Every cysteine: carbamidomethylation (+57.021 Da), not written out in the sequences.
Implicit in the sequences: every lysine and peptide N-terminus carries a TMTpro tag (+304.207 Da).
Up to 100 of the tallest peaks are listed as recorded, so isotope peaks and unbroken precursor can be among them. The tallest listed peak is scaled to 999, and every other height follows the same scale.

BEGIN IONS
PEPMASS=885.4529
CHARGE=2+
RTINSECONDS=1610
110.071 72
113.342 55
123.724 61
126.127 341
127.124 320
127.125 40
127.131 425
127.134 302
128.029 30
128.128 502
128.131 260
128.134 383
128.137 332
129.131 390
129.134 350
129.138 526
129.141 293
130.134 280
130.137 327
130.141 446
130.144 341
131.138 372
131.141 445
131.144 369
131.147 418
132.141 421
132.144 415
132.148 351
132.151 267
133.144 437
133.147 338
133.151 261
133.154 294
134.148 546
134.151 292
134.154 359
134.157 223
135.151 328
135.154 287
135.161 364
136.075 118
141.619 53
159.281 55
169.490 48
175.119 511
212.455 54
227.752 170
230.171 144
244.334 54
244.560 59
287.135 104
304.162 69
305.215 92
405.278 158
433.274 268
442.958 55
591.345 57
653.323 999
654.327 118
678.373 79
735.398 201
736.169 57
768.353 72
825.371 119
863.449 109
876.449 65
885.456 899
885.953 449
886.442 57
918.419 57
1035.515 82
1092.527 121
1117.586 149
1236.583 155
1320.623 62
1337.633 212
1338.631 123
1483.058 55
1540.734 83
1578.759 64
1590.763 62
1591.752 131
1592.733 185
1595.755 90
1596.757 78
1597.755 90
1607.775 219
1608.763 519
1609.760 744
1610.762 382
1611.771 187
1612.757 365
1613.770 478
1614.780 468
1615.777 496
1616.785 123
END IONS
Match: QTGSGPLGN[Deamidated]SYVER (0.99)
Matched intensity: 75% | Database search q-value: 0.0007 | From protein: Death domain-associated protein 6 (DAXX, Q9UER7) | Residues: 638-651 | Measured neutral mass: 1768.891 Da | Residues the ladder does not order: P6-L7, S10-V12
Marked peaks:
- reporter ion, 126.127
- reporter ion, 127.124
- reporter ion, 127.125
- reporter ion, 127.131
- reporter ion, 127.134
- reporter ion, 128.128
- reporter ion, 128.131
- reporter ion, 128.134
- reporter ion, 128.137
- reporter ion, 129.131
- reporter ion, 129.134
- reporter ion, 129.138
- reporter ion, 129.141
- reporter ion, 130.134
- reporter ion, 130.137
- reporter ion, 130.141
- reporter ion, 130.144
- reporter ion, 131.138
- reporter ion, 131.141
- reporter ion, 131.144
- reporter ion, 131.147
- reporter ion, 132.141
- reporter ion, 132.144
- reporter ion, 132.148
- reporter ion, 132.151
- reporter ion, 133.144
- reporter ion, 133.147
- reporter ion, 133.151
- reporter ion, 133.154
- reporter ion, 134.148
- reporter ion, 134.151
- reporter ion, 134.154
- reporter ion, 134.157
- reporter ion, 135.151
- reporter ion, 135.154
- reporter ion, 135.161
- imm. Y, 136.075
- y1+, 175.119
- y2-NH3+, 287.135
- y2+, 304.162
- intact tag, 305.215
- a1+, 405.278
- b1+, 433.274
- b3+, 591.345
- y5+, 653.323
- y5+ isotope, 654.327
- b4+, 678.373
- b5+, 735.398
- y6+, 768.353
- y7+, 825.371
- p-H2O++, 876.449
- p++, 885.456
- p++ isotope, 885.953
- y9+, 1035.515
- y10+, 1092.527
- b9+, 1117.586
- y12+, 1236.583
- y13-NH3+, 1320.623
- y13+, 1337.633
- y13+ isotope, 1338.631
- b13-NH3+, 1578.759

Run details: Organism of origin: Homo sapiens. Sample details: material: cells. Digestion protease: trypsin. The spectra were recorded with HCD fragmentation.